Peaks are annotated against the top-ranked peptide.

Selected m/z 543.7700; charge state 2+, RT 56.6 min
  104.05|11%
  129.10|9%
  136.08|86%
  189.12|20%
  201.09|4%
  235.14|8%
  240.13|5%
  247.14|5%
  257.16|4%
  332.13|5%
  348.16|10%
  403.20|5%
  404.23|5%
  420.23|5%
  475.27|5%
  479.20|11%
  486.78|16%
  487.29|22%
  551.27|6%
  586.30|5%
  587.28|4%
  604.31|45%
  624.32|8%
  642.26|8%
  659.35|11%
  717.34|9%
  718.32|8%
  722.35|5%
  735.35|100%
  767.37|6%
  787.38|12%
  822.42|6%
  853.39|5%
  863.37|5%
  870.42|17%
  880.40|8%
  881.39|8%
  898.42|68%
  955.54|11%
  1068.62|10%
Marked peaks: 189.12: y2; 257.16: b2; 404.23: b3; 475.27: b4; 604.31: b5; 735.35: b6; 898.42: b7; 240.13: b2-NH3; 586.30: b5-H2O; 587.28: b5-NH3; 717.34: b6-H2O; 718.32: b6-NH3; 880.40: b7-H2O; 881.39: b7-NH3; 870.42: a7; 201.09: internal-AE; 332.13: internal-AEM; 348.16: internal-FAE; 479.20: internal-FAEM; 104.05: imm(M); 136.08: imm(Y)
Call: KQFAEMYVA (99%)
Molecular formula: C50H75N11O14S | Calculated mass: 1085.5216 Da | Precursor error: +3.6 ppm | Intensity explained: 73% | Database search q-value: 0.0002 | From protein: Elongation factor 2 (EEF2, P13639) | Protein positions: 226-234 | Taxon: Homo sapiens | Residues whose order the peaks leave open: K1-Q2, V8-A9

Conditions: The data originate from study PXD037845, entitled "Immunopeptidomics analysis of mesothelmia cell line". Biological source: Homo sapiens. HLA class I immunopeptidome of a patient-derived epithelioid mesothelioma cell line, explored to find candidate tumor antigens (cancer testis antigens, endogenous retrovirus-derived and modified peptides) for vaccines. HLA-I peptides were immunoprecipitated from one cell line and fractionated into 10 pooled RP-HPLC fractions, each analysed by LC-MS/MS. The peptides were not produced by a protease digestion step. Which instrument? Orbitrap Fusion.